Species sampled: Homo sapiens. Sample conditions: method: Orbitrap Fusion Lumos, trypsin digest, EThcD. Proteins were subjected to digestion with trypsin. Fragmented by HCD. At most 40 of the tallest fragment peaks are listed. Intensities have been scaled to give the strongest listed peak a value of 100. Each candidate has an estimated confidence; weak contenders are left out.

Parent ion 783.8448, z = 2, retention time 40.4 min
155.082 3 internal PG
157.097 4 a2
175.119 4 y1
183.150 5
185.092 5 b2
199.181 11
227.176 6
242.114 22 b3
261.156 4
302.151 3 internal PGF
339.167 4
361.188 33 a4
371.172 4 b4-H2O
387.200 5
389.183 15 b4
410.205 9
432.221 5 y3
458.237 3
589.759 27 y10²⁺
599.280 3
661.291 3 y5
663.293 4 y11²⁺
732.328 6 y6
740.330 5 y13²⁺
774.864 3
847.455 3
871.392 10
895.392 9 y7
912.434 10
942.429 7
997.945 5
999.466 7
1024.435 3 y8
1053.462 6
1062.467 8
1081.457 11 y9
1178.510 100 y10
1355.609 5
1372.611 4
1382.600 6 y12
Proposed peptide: SPGFPGEYANDQER
Reliability: 99%
Error: +0.3 ppm
Matched intensity: 70%
Bond coverage: 11 of 13
Measured neutral mass: 1565.675 Da
Peptide ends: one end was not made by the enzyme